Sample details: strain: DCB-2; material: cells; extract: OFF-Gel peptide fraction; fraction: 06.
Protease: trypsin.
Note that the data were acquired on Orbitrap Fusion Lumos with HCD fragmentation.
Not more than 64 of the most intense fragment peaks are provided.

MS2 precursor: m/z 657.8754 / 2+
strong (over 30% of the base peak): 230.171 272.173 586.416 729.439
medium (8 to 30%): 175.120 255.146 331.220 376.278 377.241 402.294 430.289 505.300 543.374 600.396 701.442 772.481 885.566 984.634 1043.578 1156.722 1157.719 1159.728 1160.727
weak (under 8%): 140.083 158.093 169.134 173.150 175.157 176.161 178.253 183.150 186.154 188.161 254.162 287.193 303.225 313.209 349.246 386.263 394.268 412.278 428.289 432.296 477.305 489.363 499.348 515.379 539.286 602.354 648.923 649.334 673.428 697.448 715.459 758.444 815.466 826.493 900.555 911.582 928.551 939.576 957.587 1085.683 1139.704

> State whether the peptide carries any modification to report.
Yes. Present: a TMT 6/10/11-plex tag on the N-terminus.

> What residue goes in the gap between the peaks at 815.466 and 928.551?
The interval measures 113.085 and matches leucine or isoleucine (L/I), residue mass 113.084.

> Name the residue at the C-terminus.
The residue is arginine (R).

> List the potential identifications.
[TMT6plex]-FQPVGGIDPR
P(correct): 0.99

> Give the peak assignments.
y1-NH3 at 158.093, y1 at 175.120, tag ion at 230.171, y2-H2O at 254.162, y2-NH3 at 255.146, y2 at 272.173, a1 at 349.246, b1 at 377.241, a2 at 477.305, b2 at 505.300, internal PVGGID at 539.286, b3 at 602.354, b5 at 758.444, b6 at 815.466, a7 at 900.555, b7 at 928.551, b8 at 1043.578
Another precursor seems to contribute: [TMT6plex]-TVIGEPIK[TMT6plex] (2+), giving y1 at 376.278, b2 at 430.289, y2 at 489.363, b3 at 543.374, y3 at 586.416, b4 at 600.396, y4 at 715.459, b5 at 729.439, y5 at 772.481, b6 at 826.493, y6 at 885.566, b7 at 939.576, y7 at 984.634